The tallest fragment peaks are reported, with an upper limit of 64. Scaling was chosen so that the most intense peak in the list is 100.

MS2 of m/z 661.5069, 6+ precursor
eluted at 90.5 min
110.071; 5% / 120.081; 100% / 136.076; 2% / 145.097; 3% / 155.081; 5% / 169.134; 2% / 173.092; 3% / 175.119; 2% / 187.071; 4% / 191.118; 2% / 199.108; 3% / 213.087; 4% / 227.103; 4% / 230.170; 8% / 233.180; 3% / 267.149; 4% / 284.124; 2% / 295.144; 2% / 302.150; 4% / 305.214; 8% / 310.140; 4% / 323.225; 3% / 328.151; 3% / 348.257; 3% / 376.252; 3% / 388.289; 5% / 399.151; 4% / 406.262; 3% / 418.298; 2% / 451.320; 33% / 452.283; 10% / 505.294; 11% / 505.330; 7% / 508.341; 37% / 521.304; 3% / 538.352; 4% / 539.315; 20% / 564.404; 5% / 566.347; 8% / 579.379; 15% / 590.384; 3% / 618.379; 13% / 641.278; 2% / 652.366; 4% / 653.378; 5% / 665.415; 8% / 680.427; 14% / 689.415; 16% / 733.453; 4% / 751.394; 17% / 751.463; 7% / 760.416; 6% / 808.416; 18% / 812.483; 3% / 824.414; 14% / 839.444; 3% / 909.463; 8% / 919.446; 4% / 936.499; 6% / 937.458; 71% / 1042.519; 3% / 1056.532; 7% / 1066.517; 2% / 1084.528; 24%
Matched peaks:
451.320  y1
538.352  y2
653.378  y3
839.444  y5
936.499  y6
376.252  b1
505.294  b2
618.379  b3
689.415  b4
348.257  a1
590.384  a3
305.214  whole tag
Top hit: [TMTpro]-AELAPETTETPVETPETVQATDLSVNPGEDSK[TMTpro], good, 90%
PTMs: a TMTpro tag on the N-terminus and a TMTpro tag on K32; Formula: C157[13C]14H277N37[15N]4O65; Precursor mass error: -0.1 ppm; Matched intensity: 17%; Cleavages seen: 9 of 31; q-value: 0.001; Source protein: Proline-rich transmembrane protein 2 (Prrt2, D3ZFB6); Order not fixed by the main ion series: P5-N26, G28-E29

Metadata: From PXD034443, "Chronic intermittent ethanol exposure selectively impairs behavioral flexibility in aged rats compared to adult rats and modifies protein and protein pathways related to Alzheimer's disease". The material is from Rattus norvegicus. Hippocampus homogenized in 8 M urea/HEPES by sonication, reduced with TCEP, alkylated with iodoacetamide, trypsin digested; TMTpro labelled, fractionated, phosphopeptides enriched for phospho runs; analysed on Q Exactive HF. Protein digestion was performed with trypsin. Note that the instrument was Q Exactive HF.